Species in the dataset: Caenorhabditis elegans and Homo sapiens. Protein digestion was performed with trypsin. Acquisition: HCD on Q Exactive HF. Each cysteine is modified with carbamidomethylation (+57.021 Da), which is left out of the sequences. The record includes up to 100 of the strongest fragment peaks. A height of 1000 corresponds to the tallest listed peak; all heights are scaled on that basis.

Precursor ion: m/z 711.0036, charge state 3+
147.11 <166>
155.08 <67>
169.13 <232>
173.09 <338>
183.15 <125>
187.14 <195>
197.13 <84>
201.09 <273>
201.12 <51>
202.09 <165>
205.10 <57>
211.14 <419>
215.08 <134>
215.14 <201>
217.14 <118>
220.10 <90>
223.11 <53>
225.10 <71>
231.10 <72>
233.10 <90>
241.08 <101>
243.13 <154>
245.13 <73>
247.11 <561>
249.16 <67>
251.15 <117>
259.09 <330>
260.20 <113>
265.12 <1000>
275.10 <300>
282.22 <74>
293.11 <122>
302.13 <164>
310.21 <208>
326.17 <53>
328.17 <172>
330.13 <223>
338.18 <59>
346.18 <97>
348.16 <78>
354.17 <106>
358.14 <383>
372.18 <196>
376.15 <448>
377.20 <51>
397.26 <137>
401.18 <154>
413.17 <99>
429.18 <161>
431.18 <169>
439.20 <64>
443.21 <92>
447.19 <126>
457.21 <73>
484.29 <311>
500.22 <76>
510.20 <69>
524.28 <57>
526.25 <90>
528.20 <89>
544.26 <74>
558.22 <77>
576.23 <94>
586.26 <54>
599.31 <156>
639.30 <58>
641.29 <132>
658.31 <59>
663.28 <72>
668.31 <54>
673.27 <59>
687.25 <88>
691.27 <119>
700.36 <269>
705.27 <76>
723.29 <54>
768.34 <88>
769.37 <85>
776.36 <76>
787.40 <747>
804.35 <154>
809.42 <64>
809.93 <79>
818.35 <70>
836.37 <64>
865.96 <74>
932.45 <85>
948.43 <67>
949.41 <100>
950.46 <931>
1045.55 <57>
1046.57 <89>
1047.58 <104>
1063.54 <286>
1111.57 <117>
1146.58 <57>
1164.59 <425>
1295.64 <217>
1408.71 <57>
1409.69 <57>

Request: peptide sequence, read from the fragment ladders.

The precursor m/z of 711.0036 at charge 3+ translates to a neutral mass of 2129.989 Da.

y series, read from the C-terminus, beginning at water plus a proton (19.018):
y1 147.11: +128.09 = K
y2 260.20: +113.09 = L/I
y3 397.26: +137.06 = H
y4 484.29: +87.03 = S
y5 599.31: +115.02 = D
y6 700.36: +101.05 = T
y7 787.40: +87.04 = S
y8 950.46: +163.06 = Y
y9 1063.54: +113.08 = L/I
y10 1164.59: +101.05 = T
y11 1295.64: +131.05 = M
y12 1408.71: +113.07 = L/I
What remains between the final y ion and the whole peptide (MH+)? 722.29 = residues not identified by this step

b series, reading in from the N-terminus, initial value a proton (1.007):
b2 293.11: +292.10 = a gap that may be E + Y (this step gives no order)
b? 723.29: +430.18 = residues not identified by this step
b? 836.37: +113.08 = L/I

These steps get as far as [gap 292.10][gap 430.18]LMTLYSTDSHLK, leaving the gaps open. Any L could be I.

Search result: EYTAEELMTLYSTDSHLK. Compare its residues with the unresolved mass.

EY weighs 292.106, for the gap of 292.10.
TAEE weighs 430.170, for the gap of 430.18.
The peptide's calculated mass is 2129.983 Da.

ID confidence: almost certain
Peak annotations: a2+ 265.12, y8+ 950.46, y7+ 787.40, b3-H2O+ 376.15, y10+ 1164.59, internal TA 173.09, internal EE 259.09, y4+ 484.29, b2-H2O+ 275.10, y9+ 1063.54, internal AE 201.09, y6+ 700.36, internal AEE 330.13, y11+ 1295.64, internal TL 215.14, internal EEL 372.18, internal TL-CO 187.14, internal LMT-H2O 328.17, internal TAEE 431.18, y1+ 147.11, internal TAE 302.13, y5+ 599.31, internal EL 243.13, y3+ 397.26, internal MT-H2O 215.08, b4-H2O+ 447.19, b2+ 293.11, internal LM-CO 217.14, internal HL 251.15, y2+ 260.20, internal EEL-H2O 354.17, internal EE-H2O 241.08, internal LMT 346.18, b5-H2O+ 576.23, internal AEEL 443.21, internal MT 233.10, y8-H2O+ 932.45, internal TL-H2O 197.13, b6-H2O+ 705.27, internal LM 245.13, internal EE-CO 231.10, internal SH 225.10, b7-H2O+ 818.35, internal TA-H2O 155.08, b7+ 836.37, internal SHL 338.18, y10-H2O+ 1146.58, internal MT-CO 205.10, y12+ 1408.71, b6+ 723.29